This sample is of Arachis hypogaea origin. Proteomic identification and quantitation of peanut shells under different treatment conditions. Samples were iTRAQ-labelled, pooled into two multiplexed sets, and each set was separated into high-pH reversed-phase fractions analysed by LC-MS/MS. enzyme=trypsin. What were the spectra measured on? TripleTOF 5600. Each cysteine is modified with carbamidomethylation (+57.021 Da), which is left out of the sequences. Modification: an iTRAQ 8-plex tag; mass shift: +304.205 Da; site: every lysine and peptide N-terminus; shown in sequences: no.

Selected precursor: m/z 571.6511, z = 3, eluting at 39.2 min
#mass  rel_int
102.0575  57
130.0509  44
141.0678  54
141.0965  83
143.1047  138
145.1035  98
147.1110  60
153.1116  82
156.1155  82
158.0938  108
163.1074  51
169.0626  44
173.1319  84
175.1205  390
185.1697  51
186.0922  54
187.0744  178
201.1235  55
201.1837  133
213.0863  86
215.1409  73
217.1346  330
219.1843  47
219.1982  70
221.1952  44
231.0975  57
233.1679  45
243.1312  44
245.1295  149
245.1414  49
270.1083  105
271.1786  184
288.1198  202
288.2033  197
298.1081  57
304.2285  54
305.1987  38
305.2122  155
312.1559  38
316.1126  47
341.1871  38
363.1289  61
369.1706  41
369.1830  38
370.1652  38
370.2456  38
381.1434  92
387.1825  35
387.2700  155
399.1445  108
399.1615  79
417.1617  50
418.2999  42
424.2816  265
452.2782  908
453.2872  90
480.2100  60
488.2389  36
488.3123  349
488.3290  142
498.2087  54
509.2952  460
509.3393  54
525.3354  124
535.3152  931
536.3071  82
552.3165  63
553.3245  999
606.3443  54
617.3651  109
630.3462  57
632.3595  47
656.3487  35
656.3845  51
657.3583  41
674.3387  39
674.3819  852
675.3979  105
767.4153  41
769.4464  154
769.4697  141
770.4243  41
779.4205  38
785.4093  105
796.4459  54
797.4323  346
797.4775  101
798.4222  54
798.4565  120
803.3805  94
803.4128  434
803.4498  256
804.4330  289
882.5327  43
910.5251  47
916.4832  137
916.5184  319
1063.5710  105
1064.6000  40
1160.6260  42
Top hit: FTPFIEGETVIR (99%)
Mods: only the fixed ones
Formula: C73[13C]7H125N18[15N]O22
Error: -8.0 ppm
Intensity explained: 59%
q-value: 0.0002
Residues whose order the peaks leave open: none
Explained peaks:
y1-NH3	158.0938
y1	175.1205
int TV	201.1235
int ET-H2O	213.0863
int PF-CO	217.1346
int ET	231.0975
int IE	243.1312
int PF	245.1295
int GET-H2O	270.1083
y2-NH3	271.1786
int GET	288.1198
y2	288.2033
whole tag	305.2122
int EGE	316.1126
y3-NH3	370.2456
int GETV	387.1825
y3	387.2700
int EGET	417.1617
a1	424.2816
b1	452.2782
y4	488.3123
a2	525.3354
b2-H2O	535.3152
b2	553.3245
y5	617.3651
b3-H2O	632.3595
y6-H2O	656.3845
y6-NH3	657.3583
y6	674.3819
y7-H2O	785.4093
y7	803.4128
a5	882.5327
b5	910.5251
y8	916.5184
y9	1063.5710
y10	1160.6260